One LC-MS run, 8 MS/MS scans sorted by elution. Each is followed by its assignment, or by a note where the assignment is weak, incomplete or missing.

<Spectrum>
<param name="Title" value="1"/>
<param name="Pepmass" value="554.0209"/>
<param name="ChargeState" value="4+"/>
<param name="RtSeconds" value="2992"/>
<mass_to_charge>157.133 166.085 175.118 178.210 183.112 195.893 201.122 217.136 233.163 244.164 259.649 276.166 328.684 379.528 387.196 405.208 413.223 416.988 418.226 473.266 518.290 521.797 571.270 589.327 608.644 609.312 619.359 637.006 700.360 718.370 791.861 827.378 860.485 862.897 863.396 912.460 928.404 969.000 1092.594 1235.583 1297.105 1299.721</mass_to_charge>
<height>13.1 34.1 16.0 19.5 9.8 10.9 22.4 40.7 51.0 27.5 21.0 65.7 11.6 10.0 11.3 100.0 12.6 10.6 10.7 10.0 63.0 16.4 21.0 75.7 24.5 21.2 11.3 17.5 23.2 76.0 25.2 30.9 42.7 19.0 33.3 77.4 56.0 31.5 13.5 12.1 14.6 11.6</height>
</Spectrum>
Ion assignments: 175.118 (y1+ +R), 276.166 (y2+ +T), 413.223 (y3+ +H), 928.404 (y8+), 791.861 (y14++), 827.378 (y15++ +A), 862.897 (y16++ +A), 233.163 (a2+), 863.396 (y16++ M+1)
Best candidate: FLEVAAALADHFPTSDDHTR
How sure: high, 90%
Likely interfering peptide: MIFKVGDTVVYPHHGAALIEAIETR (5+), giving 405.208 (y3+), 518.290 (y4+), 589.327 (y5+), 619.359 (b5+), 718.370 (y6+)

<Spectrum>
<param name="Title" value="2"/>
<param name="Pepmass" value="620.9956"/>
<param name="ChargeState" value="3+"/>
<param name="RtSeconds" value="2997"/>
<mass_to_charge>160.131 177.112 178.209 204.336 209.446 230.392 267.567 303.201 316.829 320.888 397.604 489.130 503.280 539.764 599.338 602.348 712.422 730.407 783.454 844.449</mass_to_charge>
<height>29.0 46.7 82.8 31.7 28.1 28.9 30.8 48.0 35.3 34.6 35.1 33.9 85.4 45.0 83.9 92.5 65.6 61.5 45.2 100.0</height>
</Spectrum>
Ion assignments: 303.201 (y3+ +GVK), 503.280 (y5+ +AE), 602.348 (y6+ +V), 730.407 (y7+ +Q), 844.449 (y8+ +N), 539.764 (y10++ +SM[+15.9949]), 599.338 (b5+), 712.422 (b6+ +I), 783.454 (b7+ +A)
Best candidate: KIDEIIASM[+15.9949]NQVAEGVK
How sure: very high, 99%

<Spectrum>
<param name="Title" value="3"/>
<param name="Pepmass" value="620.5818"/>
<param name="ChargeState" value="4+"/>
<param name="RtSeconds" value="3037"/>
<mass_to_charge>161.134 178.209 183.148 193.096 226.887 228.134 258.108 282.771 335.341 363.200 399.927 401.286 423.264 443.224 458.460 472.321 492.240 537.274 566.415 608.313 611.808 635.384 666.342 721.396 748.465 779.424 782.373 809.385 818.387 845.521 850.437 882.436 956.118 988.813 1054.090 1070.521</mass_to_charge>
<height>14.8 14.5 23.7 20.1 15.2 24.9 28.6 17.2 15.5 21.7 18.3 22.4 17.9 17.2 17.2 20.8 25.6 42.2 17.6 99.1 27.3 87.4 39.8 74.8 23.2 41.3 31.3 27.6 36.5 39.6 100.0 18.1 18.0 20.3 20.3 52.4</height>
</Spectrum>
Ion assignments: 401.286 (y3+ +ILR), 472.321 (y4+ +A), 635.384 (y5+ +Y), 748.465 (y6+ +I), 845.521 (y7+ +P), 423.264 (y7++), 258.108 (b3+ +AAD), 782.373 (b15++), 809.385 (b16-NH3++)
Best candidate: AADVLKDEGYKMAGNAPIYAILR
How sure: high, 90%
Likely interfering peptide: GLGYEIASAFGR (2+), giving 228.134 (b3+), 537.274 (y5+), 608.313 (y6+), 721.396 (y7+), 850.437 (y8+), 1070.521 (y10+)

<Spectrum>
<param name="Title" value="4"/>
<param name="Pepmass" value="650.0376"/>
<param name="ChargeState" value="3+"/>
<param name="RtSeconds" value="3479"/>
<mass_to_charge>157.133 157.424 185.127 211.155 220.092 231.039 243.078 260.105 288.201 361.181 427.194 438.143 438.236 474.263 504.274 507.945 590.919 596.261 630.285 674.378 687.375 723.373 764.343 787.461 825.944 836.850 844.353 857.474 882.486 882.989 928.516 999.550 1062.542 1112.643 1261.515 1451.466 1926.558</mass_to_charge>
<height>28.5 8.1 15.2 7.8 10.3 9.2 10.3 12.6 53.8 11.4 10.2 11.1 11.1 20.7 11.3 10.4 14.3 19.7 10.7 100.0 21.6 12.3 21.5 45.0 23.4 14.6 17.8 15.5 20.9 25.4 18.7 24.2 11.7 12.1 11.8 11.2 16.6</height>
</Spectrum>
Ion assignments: 361.181 (y3+ +GER), 474.263 (y4+ +L), 687.375 (y6+ +NV), 857.474 (y8+ +AV), 928.516 (y9+ +A), 999.550 (y10+ +A), 1112.643 (y11+ +L), 825.944 (y16++), 882.486 (y17++ +L), 185.127 (b2+ +AL), 157.133 (a2+), 882.989 (y17++ M+1)
Best candidate: ALLSSINHLAAAVNVLGER
How sure: very high, 99%

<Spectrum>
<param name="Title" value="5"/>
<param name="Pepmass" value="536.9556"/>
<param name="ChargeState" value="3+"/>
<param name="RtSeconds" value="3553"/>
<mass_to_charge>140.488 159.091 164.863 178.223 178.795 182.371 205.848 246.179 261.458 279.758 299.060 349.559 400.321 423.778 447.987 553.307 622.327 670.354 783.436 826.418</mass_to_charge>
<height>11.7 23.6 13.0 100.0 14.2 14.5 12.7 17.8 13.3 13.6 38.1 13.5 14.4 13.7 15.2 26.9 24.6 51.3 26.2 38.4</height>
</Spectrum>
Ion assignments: 246.179 (y2+ +VK), 670.354 (y5+ +YNF), 783.436 (y6+ +L), 553.307 (b5+), 826.418 (b7+ +SW), 622.327 (b6-H2O+), 159.091 (imm W)
Best candidate: RPEGLSWLYNFVK
How sure: high, 90%

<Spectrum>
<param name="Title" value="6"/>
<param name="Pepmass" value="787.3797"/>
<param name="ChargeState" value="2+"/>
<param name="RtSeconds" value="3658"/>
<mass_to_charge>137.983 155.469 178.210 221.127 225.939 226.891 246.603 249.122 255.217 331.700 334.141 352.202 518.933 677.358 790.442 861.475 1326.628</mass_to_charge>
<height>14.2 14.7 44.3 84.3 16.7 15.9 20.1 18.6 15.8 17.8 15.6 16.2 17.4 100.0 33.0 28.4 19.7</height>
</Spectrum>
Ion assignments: 677.358 (y5+), 790.442 (y6+ +L), 861.475 (y7+ +A), 249.122 (b2+ +TF), 221.127 (a2+), 334.141 (int(DFA))
Best candidate: TFSDDFALPEYRL
How sure: high, 90%

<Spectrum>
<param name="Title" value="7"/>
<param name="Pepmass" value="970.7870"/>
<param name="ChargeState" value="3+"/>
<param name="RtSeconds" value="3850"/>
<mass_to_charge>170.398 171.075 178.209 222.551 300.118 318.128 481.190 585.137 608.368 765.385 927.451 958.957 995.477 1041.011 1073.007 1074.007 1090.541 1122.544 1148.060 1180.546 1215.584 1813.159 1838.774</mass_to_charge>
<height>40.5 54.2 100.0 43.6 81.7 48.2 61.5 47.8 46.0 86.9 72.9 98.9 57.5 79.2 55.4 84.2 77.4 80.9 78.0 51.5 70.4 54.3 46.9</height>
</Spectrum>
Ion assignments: 765.385 (y7+), 995.477 (y9+ +TE), 958.957 (y17++), 1073.007 (y19++ +LD), 1122.544 (y20++ +V), 1215.584 (y22++ +AD), 318.128 (b3+ +TSE), 481.190 (b4+ +Y), 1041.011 (y19-CH4SO++), 1090.541 (y20-CH4SO++), 171.075 (b2-H2O+), 300.118 (b3-H2O+)
Best candidate: TSEYADVLDM[+15.9949]FRELAGTTEGSPSYVR
How sure: high, 90%

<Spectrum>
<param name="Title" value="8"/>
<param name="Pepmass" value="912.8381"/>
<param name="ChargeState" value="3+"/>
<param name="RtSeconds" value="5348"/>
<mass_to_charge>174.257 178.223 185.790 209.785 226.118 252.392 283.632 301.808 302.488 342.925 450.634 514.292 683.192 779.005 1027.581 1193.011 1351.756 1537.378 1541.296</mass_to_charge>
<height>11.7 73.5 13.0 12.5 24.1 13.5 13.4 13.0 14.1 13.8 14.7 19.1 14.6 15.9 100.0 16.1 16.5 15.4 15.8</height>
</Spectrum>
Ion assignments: 514.292 (y11++), 1351.756 (y15+), 1027.581 (b10+), 226.118 (int(PAG))
Best candidate: LDGLDSLLSIVQMPAGVPVATVSIGGAR
How sure: low, 60%

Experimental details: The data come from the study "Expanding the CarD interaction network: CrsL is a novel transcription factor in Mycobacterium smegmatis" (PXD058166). Sample origin: Mycolicibacterium smegmatis. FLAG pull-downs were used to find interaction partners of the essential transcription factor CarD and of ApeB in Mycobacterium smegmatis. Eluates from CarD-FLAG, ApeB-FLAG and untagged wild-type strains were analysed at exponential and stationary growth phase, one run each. Experimental condition: material: cells; genotype: CarD-FLAG; treatment: anhydrotetracycline induction; dose: 1 ng/mL anhydrotetracycline; time: stationary phase (24 h); medium: Middlebrook 7H9 with 0.2% glycerol and 0.05% Tween 80; extract: anti-FLAG immunoprecipitation eluate. The digesting enzyme was trypsin. Precursors were fragmented using HCD; instrument: Orbitrap Fusion Lumos.